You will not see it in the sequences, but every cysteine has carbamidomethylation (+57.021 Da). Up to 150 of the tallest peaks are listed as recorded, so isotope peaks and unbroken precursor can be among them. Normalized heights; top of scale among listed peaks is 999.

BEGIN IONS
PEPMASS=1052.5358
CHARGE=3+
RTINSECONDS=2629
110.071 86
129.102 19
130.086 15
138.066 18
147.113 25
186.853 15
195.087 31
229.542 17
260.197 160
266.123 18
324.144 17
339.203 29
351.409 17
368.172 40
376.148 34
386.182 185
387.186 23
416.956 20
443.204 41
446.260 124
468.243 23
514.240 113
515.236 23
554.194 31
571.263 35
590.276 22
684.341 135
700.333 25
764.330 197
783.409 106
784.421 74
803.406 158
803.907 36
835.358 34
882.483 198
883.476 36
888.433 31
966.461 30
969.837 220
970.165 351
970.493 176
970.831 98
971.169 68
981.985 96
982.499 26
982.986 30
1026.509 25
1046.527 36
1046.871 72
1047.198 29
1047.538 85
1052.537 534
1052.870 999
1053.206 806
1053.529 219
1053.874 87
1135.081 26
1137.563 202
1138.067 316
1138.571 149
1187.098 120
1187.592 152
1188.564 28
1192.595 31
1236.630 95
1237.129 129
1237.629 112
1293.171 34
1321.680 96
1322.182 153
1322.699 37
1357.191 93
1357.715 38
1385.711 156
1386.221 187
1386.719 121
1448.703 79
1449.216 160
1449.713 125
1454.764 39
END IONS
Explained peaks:
- y1, 147.113
- y2, 260.197
- y4, 446.260
- y8, 888.433
- y14++, 803.406
- y17++, 981.985
- y20++, 1137.563
- y21++, 1187.098
- y22++, 1236.630
- y23++, 1293.171
- y24++, 1321.680
- y25++, 1357.191
- y26++, 1385.711
- y27+++, 969.837
- b3, 386.182
- b4, 443.204
- b5, 514.240
- b6, 571.263
- b7, 684.341
- b8, 783.409
- b9, 882.483
- b27++, 1448.703
- y1-H2O, 129.102
- y1-NH3, 130.086
- b3-H2O, 368.172
- precursor-H2O+++, 1046.527
- precursor+++, 1052.537
- HG internal, 195.087
- HGA internal, 266.123
- Imm-H, 110.071
- b3 13C, 387.186
- y14++ 13C, 803.907
- y27+++ 13C, 970.165
- y27+++ 13C2, 970.493
- y27+++ 13C3, 970.831
- precursor-H2O+++ 13C, 1046.871
- precursor-H2O+++ 13C2, 1047.198
- precursor-H2O+++ 13C3, 1047.538
- precursor+++ 13C, 1052.870
- precursor+++ 13C2, 1053.206
- y20++ 13C, 1138.067
- y20++ 13C2, 1138.571
- y21++ 13C, 1187.592
- y22++ 13C, 1237.129
- y22++ 13C2, 1237.629
- y24++ 13C, 1322.182
- y26++ 13C, 1386.221
- y26++ 13C2, 1386.719
- b27++ 13C, 1449.216
- b27++ 13C2, 1449.713
Putative IDs:
- TFHGAGLVVPVDKNDVGYRELPETDADLK - good
PTMs: none | Precursor mass error: -2.5 ppm | Source protein: Histone PARylation factor 1 (HPF1, Q9NWY4) | Position in protein: 221-249 | Taxon: Homo sapiens

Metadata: Organism(s): Homo sapiens. Enzymatic digestion was performed using trypsin. Fragmented using HCD.